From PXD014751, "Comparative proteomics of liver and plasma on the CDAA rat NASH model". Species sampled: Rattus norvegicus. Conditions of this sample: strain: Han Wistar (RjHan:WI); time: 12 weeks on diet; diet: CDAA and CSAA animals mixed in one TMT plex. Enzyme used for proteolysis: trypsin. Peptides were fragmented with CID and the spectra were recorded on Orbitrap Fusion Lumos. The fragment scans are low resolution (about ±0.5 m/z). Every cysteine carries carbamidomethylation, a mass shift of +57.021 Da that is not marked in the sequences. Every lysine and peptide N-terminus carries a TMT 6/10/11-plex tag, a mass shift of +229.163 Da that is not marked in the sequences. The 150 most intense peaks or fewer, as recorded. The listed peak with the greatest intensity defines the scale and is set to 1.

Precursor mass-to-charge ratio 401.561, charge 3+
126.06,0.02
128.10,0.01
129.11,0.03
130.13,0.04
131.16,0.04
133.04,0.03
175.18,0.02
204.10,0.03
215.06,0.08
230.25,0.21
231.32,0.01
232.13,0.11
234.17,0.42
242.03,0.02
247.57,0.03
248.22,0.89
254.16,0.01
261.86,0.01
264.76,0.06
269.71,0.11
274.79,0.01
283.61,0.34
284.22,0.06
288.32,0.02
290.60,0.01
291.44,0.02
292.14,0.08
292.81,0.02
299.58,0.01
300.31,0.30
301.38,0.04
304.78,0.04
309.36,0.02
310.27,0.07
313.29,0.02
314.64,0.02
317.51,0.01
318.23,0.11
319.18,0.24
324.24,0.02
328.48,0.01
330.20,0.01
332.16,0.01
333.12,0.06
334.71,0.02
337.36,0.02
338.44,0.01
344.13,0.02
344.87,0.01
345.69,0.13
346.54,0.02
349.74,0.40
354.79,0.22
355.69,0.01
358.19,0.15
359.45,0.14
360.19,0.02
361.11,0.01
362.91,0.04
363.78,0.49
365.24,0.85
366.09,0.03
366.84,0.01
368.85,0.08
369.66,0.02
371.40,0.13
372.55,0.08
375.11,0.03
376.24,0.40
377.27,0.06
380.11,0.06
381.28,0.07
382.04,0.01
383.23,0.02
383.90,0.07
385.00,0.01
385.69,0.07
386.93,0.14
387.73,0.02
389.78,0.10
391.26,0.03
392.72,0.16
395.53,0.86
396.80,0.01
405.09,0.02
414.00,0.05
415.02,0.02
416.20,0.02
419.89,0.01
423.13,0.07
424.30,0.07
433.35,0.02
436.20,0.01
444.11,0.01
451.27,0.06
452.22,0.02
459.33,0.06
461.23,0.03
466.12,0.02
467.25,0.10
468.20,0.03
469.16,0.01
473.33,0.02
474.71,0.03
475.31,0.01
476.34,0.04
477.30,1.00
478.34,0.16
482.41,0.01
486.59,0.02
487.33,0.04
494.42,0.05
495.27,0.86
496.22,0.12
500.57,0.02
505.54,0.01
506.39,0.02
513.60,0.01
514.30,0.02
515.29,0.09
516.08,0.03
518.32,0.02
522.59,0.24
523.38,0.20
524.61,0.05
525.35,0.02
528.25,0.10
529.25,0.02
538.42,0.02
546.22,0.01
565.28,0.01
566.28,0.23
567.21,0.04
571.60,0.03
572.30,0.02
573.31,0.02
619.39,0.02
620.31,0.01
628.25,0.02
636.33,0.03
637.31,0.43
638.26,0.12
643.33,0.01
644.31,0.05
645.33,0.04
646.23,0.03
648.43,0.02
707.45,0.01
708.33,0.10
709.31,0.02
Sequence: AGHACTK
Confidence: almost certain
Competing matches: none close
Elemental formula: C45[13C]8H89N13[15N]2O14S
Theoretical neutral mass: 1201.6643 Da
Share of listed intensity explained: 50%
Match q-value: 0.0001
Protein match: Fructose-bisphosphate aldolase B (Aldob, P00884)
Cleavage: one end was not made by the enzyme
Peak labels: 248.22 b3^2+, 283.61 b4^2+, 319.18 y3^2+, 345.69 y4-18^2+, 354.79 y4^2+ or b5-18^2+, 358.19 b2, 363.78 b5^2+, 376.24 y1, 377.27 y1 13C, 395.53 prec-18^3+, 467.25 a3, 477.30 y2, 478.34 y2 13C, 495.27 b3, 496.22 b3 13C, 566.28 b4, 567.21 b4 13C, 637.31 y3, 638.26 y3 13C, 708.33 y4, 709.31 y4 13C